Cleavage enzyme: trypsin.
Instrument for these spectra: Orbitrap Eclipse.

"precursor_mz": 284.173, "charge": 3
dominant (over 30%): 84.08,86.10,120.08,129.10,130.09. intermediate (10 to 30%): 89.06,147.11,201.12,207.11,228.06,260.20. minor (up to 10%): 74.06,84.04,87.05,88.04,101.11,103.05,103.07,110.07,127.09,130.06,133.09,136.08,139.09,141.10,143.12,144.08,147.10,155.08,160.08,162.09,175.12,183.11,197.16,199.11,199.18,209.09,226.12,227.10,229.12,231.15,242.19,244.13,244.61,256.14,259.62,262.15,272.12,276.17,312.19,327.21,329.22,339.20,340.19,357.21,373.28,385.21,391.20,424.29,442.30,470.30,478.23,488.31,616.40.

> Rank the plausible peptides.
SFKDLLK
How sure: 0.98

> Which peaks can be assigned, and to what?
m/z 147.11: y1
m/z 74.06: y1^2
m/z 260.20: y2
m/z 373.28: y3
m/z 488.31: y4
m/z 616.40: y5
m/z 478.23: b4
m/z 129.10: y1-H2O
m/z 130.09: y1-NH3
m/z 242.19: y2-H2O
m/z 470.30: y4-H2O
m/z 207.11: a2
m/z 357.21: internal-KDL
m/z 391.20: internal-FKD
m/z 84.08: immonium K-NH3
m/z 86.10: immonium L/I
m/z 88.04: immonium D
m/z 101.11: immonium K
m/z 120.08: immonium F

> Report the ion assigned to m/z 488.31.
m/z 488.31 is assigned as y4, that is, the last 4 residues (DLLK), charge 1+.

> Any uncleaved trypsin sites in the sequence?
Cleavage was missed after K3, for a total of 1.

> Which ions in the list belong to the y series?
y1, y2, y3, y4 and y5.